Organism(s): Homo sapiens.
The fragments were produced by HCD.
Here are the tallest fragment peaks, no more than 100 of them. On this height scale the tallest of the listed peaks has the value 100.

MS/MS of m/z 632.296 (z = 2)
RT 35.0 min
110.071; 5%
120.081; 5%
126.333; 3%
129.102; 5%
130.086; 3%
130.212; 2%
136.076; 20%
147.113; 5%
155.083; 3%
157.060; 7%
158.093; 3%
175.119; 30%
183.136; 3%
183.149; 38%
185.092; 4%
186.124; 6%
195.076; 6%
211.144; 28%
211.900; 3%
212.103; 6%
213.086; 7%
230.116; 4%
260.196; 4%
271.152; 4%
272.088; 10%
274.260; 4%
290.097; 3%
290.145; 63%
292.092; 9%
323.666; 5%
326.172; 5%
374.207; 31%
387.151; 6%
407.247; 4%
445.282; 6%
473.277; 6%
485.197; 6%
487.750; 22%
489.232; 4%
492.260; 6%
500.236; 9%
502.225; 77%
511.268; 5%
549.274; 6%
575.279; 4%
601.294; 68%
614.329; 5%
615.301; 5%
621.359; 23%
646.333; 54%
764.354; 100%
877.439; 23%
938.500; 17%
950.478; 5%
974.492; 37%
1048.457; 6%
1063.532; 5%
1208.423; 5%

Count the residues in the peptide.
11 residues long.

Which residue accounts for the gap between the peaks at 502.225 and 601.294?
They sit 99.069 apart, and that matches valine (V) (residue mass 99.068).

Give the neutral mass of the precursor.
Evaluating 2 × (m/z − 1.00728) gives 1262.577 Da.

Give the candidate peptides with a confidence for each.
SSDPLYVPDDR (0.99)

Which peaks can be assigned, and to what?
- 136.076: Y immonium
- 157.060: b2-18
- 158.093: y1-17
- 175.119: y1
- 183.149: internal-PL-28
- 185.092: internal-DP-28
- 211.144: internal-PL
- 213.086: internal-DP
- 272.088: b3-18
- 290.097: b3
- 290.145: y2
- 326.172: internal-DPL
- 374.207: internal-PLY
- 387.151: b4
- 473.277: internal-PLYV
- 485.197: y4-17
- 487.750: y8(2+)
- 489.232: internal-DPLY
- 500.236: b5
- 502.225: y4
- 601.294: y5
- 764.354: y6
- 877.439: y7
- 974.492: y8